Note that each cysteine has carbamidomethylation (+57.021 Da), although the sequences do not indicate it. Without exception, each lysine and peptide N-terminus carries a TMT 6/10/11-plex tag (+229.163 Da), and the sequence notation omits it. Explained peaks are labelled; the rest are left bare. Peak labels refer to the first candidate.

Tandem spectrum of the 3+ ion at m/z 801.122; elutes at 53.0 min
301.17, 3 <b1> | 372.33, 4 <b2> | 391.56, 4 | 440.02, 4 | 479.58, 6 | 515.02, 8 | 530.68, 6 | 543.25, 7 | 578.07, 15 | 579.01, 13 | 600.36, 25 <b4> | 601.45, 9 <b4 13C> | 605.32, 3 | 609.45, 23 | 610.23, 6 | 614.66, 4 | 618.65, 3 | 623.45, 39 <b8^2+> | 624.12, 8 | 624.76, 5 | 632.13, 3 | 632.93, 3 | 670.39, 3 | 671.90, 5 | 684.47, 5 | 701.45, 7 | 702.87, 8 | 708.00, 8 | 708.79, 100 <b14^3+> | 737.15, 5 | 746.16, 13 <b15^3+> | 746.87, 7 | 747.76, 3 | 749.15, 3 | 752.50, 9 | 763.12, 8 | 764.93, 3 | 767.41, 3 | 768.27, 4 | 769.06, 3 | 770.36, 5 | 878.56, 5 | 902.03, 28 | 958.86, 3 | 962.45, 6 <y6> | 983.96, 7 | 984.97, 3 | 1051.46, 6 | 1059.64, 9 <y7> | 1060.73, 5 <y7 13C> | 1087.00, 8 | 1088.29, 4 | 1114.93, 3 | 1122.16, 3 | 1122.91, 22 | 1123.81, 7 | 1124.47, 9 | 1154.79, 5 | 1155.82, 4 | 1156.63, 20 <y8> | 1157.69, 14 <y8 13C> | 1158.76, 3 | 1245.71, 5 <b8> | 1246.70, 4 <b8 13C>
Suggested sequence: AALDKAGCPPPKNDIF, probability 99%
Modified residues: only the fixed ones
Elemental formula: C100[13C]12H180N23[15N]3O29S
Calculated mass: 2400.3444 Da
Matched intensity: 44%
Backbone bonds with an ion: 8 of 15
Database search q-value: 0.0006
Taxon: Pelagomonas calceolata
Observed mass: 2400.344 Da
Order not shown by the fragments: L3-D4, K5-C8, P11-D14

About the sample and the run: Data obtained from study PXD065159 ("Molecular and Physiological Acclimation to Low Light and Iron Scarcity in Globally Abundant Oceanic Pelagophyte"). Sample organism: Pelagomonas calceolata. The study examines how the marine pelagophyte Pelagomonas calceolata acclimates to combined iron and light limitation. Cultures grown at high or low light and iron replete, deplete, or iron-resupplied were sampled at day and night for TMT-labelled proteomics, pooled into five TMT 10-plex sets with internal reference channels and fractionated by high-pH chromatography. Sample details: strain: CCMP1756; material: cells; medium: Aquil synthetic seawater; mixed conditions: iron replete, deplete and resupply at high and low light, day and night, plus pooled reference; fraction: 4. Peptides were produced with trypsin as the protease. Data were collected with CID fragmentation on LTQ Orbitrap Velos. Fragment tolerance: 0.5 m/z.